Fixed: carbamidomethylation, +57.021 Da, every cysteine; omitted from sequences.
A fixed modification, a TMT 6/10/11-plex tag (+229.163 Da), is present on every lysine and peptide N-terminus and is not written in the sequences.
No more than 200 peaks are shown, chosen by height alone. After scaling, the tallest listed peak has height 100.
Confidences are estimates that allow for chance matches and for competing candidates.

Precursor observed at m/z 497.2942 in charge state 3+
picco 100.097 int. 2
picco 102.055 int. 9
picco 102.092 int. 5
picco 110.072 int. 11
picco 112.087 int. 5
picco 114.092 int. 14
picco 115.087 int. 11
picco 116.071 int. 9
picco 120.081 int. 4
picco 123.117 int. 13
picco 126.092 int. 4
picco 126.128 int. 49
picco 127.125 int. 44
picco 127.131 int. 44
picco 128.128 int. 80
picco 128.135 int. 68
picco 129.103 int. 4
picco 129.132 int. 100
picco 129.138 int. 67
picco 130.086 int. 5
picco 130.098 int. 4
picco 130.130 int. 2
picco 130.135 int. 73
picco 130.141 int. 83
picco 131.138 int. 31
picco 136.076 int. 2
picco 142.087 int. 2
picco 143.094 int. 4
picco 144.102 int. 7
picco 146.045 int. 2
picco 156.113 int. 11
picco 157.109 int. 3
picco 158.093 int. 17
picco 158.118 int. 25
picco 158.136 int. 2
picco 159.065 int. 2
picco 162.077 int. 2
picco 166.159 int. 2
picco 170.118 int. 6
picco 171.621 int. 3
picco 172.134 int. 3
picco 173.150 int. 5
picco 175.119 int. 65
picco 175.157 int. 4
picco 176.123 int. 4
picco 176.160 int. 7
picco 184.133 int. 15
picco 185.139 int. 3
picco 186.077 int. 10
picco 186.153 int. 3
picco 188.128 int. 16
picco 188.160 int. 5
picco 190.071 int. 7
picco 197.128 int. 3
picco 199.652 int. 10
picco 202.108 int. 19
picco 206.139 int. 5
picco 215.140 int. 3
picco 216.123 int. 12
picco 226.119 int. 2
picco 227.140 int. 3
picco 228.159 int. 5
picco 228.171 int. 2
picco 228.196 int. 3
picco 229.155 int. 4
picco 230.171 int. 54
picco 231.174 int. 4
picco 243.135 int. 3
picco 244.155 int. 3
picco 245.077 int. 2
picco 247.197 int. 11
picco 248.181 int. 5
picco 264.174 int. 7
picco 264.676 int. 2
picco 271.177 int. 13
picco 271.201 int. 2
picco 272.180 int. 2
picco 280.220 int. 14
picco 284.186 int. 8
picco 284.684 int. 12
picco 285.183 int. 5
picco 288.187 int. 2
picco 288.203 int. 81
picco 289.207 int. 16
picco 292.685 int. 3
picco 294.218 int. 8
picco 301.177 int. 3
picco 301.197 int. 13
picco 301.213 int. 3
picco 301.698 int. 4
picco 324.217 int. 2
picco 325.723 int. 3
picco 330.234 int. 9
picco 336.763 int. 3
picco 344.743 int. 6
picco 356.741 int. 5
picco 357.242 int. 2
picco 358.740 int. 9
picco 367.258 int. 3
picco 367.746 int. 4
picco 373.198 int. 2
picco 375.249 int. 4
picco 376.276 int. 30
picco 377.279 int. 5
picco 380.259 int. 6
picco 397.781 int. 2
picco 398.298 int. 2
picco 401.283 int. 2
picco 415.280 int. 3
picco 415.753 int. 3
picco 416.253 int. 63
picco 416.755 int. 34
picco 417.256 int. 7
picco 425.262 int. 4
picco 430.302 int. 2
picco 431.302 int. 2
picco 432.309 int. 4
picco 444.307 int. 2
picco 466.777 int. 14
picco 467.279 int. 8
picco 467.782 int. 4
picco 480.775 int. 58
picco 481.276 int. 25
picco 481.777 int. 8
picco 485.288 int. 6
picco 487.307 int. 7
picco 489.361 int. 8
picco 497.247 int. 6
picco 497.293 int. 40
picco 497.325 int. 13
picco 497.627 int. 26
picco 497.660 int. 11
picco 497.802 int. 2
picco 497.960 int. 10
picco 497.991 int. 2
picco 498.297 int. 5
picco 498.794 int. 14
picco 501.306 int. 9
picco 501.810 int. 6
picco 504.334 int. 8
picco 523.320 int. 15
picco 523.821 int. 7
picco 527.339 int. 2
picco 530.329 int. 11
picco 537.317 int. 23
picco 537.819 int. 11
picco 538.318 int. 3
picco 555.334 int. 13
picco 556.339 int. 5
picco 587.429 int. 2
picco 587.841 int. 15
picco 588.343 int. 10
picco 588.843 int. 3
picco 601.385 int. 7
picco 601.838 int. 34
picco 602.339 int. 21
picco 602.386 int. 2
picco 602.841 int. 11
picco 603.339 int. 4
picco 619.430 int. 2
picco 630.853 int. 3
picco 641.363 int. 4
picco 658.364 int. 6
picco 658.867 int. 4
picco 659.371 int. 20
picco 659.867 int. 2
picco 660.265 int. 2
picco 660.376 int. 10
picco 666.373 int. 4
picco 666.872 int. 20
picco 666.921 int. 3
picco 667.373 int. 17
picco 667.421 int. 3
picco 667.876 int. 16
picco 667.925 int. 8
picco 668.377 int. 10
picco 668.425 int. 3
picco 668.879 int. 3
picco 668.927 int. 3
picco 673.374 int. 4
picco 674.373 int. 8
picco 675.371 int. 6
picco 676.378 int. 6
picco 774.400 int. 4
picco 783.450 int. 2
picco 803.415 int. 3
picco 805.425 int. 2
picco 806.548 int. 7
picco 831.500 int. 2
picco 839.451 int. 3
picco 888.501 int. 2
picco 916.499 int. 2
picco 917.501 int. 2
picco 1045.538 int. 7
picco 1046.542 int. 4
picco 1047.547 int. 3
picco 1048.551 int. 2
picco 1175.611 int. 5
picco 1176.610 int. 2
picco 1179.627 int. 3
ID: KEDELELR
Estimated confidence: 99%
PTMs: only the fixed ones
Calculated monoisotopic mass: 1488.8554 Da
Share of listed intensity explained: 60%
Bond coverage: 7 of 7
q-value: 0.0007
From protein: E3 ubiquitin-protein ligase SH3RF1 (Sh3rf1, Q69ZI1)
Species: Mus musculus
Measured neutral mass: 1488.861 Da
Residues whose order the peaks leave open: none
Ion assignments:
- 102.055: immonium E
- 112.087: immonium R-NH3
- 126.128: reporter ion
- 127.125: reporter ion
- 127.131: reporter ion
- 128.128: reporter ion
- 128.135: reporter ion
- 129.132: reporter ion
- 129.138: reporter ion
- 130.130: reporter ion
- 130.135: reporter ion
- 130.141: reporter ion
- 131.138: reporter ion
- 157.109: y1-H2O
- 158.093: y1-NH3
- 175.119: y1
- 176.123: y1 13C
- 230.171: whole tag
- 231.174: whole tag 13C
- 271.177: y2-NH3
- 272.180: y2-NH3 13C
- 288.203: y2
- 289.207: y2 13C
- 294.218: b1++
- 358.740: b2++
- 416.253: b3++
- 416.755: b3++ 13C
- 417.256: b3++ 13C2
- 480.775: b4++
- 481.276: b4++ 13C
- 481.777: b4++ 13C2
- 497.293: parent+++
- 497.627: parent+++ 13C
- 497.960: parent+++ 13C2
- 498.297: parent+++ 13C3
- 530.329: y4
- 537.317: b5++
- 537.819: b5++ 13C
- 538.318: b5++ 13C2
- 587.429: b1
- 601.838: b6++
- 602.339: b6++ 13C
- 602.841: b6++ 13C2
- 603.339: b6++ 13C3
- 641.363: y5-H2O
- 659.371: y5
- 660.376: y5 13C
- 774.400: y6
- 831.500: b3

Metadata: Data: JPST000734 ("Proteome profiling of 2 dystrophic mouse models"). Species: Mus musculus. Recorded for this sample: strain: C57BL/6 background; material: tibialis anterior muscle; health: mixed: healthy and Duchenne muscular dystrophy models; multiplexed genotypes: wild type, mdx, mdx52 (3 mice each); fraction: IEF fraction 42. Proteins were cut into peptides with trypsin. The mass spectrometer used was Q Exactive, with HCD as the fragmentation method.